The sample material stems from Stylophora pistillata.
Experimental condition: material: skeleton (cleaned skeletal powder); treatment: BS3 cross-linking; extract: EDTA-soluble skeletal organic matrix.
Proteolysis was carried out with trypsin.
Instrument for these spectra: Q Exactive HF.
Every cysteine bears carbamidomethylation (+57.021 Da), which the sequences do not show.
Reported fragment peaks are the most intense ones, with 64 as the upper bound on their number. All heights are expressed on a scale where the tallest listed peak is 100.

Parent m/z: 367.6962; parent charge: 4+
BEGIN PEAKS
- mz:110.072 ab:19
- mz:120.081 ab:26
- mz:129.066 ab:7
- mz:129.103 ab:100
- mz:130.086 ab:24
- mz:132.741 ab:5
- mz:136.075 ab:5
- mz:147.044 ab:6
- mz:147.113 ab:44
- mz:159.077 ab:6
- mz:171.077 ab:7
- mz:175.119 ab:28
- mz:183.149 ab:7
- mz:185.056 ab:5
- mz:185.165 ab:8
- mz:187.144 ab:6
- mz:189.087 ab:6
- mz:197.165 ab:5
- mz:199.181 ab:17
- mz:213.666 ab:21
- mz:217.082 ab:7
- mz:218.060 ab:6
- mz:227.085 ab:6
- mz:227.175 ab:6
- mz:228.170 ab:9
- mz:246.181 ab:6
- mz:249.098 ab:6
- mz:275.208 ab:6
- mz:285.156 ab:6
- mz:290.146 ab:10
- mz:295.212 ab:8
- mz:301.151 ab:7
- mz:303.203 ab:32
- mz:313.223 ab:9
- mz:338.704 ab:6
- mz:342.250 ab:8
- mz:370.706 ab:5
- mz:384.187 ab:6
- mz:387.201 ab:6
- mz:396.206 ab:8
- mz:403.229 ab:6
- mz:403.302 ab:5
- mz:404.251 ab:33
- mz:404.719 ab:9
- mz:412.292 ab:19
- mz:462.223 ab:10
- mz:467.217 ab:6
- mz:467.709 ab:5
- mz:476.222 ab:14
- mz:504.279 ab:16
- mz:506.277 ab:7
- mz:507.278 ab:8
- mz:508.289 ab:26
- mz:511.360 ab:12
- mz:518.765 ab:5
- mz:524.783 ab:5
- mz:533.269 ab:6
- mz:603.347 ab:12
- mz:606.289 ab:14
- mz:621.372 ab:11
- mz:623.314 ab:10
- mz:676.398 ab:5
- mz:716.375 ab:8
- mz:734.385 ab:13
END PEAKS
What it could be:
  KGDTGFKGCLTGVK 0.99
Formula: C63H106N18O20S
Calculated mass: 1466.7551 Da
Mass error: +0.4 ppm
Matched intensity: 47%
Bond coverage: 9 of 13
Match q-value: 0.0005
Protein: Contactin-associated protein-like 2 (Cntnap2, A0A2B4SVV2)
Position in protein: 979-992
Precursor neutral mass: 1466.756 Da
Order taken from the database: K1-D3, T4-F6
Marked peaks: y(1) 147.113, y(2) 246.181, y(3) 303.203, y(4) 404.251, b(3) 301.151, b(6) 606.289, b(7) 734.385, b(8)²⁺ 396.206, b(9)²⁺ 476.222, y(1)-H2O 129.103, y(1)-NH3 130.086, y(2)-H2O 228.170, y(10)-H2O²⁺ 524.783, b(4)-H2O 384.187, b(7)-H2O 716.375, b(8)-H2O²⁺ 387.201, b(9)-H2O²⁺ 467.217, b(9)-NH3²⁺ 467.709, imm. F 120.081